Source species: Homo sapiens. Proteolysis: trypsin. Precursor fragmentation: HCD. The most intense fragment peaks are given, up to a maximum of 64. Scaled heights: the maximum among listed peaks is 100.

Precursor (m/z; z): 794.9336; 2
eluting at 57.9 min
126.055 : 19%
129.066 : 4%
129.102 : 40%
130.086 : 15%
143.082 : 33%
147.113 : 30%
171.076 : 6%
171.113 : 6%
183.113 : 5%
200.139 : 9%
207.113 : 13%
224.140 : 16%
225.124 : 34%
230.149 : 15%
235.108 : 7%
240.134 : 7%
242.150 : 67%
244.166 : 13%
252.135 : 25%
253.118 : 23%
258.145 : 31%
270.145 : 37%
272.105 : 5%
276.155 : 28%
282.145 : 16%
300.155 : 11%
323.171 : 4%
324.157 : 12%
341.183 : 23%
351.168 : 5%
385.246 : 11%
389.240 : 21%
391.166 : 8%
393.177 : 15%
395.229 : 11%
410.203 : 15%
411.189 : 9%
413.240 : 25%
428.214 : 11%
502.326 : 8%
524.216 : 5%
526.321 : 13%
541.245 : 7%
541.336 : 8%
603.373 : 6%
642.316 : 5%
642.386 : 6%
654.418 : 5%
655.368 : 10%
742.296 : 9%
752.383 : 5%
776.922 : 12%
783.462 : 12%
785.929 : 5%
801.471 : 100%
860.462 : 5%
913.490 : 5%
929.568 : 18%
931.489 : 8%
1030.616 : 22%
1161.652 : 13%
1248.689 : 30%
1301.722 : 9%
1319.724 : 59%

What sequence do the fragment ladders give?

The 2+ precursor at m/z 794.9336 corresponds to a neutral mass of 1587.853 Da.

y series, read from the C-terminus, starting from water plus a proton (19.018):
y1 147.113: +128.095 = K
y2 276.155: +129.042 = E
y3 389.240: +113.085 = L/I
y4 502.326: +113.086 = L/I
y5 603.373: +101.047 = T
y7 801.471: +198.098 = a gap (could be P + T, in either order)
y8 929.568: +128.097 = K
y9 1030.616: +101.048 = T
y10 1161.652: +131.036 = M
y11 1248.689: +87.037 = S
y12 1319.724: +71.035 = A
Difference between MH+ and the last y ion: 269.14 = a gap (residues unknown)

b series, reading in from the N-terminus, initial value a proton (1.007):
b1 171.076: +170.069 = Q with the terminal +42.01
b2 270.145: +99.069 = V
b3 341.183: +71.038 = A
b4 428.214: +87.031 = S

So far the sequence reads (ac)-QVASMTK{198.098}TLLEK, with masses in place of the unread parts. Each L may be isoleucine.

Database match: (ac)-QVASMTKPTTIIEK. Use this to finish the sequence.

Gap 198.098 -> PT (198.100)
Its calculated mass is 1587.854 Da, and the precursor gives 1587.853.

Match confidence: very high, 99%
Peak assignments: 129.102 [y1-H2O]; 130.086 [y1-NH3]; 143.082 [a1]; 147.113 [y1]; 171.076 [b1]; 171.113 [int(VA)]; 230.149 [int(TK)]; 242.150 [a2]; 252.135 [b2-H2O]; 253.118 [b2-NH3]; 258.145 [y2-H2O]; 270.145 [b2]; 276.155 [y2]; 282.145 [int(PTT-H2O)]; 300.155 [int(PTT)]; 323.171 [b3-H2O]; 324.157 [b3-NH3]; 341.183 [b3]; 389.240 [y3]; 391.166 [int(ASMT)]; 410.203 [b4-H2O]; 411.189 [b4-NH3]; 413.240 [int(PTTI)]; 428.214 [b4]; 502.326 [y4]; 526.321 [int(PTTII)]; 541.245 [b5-H2O]; 603.373 [y5]; 655.368 [int(PTTIIE)]; 783.462 [y7-H2O]; 785.929 [precursor-H2O(2+)]; 801.471 [y7]; 929.568 [y8]; 1030.616 [y9]; 1161.652 [y10]; 1248.689 [y11]; 1301.722 [y12-H2O]; 1319.724 [y12]